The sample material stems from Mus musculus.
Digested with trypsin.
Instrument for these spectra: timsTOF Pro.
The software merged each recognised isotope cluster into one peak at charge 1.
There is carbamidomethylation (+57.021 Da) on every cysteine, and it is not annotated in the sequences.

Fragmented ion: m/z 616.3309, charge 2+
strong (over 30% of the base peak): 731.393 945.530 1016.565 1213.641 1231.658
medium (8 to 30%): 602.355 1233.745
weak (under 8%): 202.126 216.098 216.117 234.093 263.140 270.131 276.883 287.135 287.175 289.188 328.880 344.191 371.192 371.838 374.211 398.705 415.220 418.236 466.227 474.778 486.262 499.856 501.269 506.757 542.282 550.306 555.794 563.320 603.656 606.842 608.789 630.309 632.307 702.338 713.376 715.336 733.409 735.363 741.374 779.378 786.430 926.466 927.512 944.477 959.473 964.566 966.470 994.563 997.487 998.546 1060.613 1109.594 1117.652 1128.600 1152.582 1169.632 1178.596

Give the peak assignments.
1231.658,parent
1016.565,y9
945.530,y8
731.393,y7
602.355,y6
501.269,b4
418.236,y4
713.376,y7-H2O
216.098,b2
550.306,y10-H2O^2
630.309,b5
927.512,y8-H2O
287.135,b3
415.220,internal AK(+86.04)E
997.487,b9-NH3
289.188,y3
998.546,y9-H2O

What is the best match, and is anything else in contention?
NTAK(+86.04)EALEAAK
Estimated confidence: 0.90
Not ruled out: none in contention

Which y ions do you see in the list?
y3, y4, y6, y7, y8 and y9.

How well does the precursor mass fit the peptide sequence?
Calculated m/z: 616.3301; error: +1.4 ppm.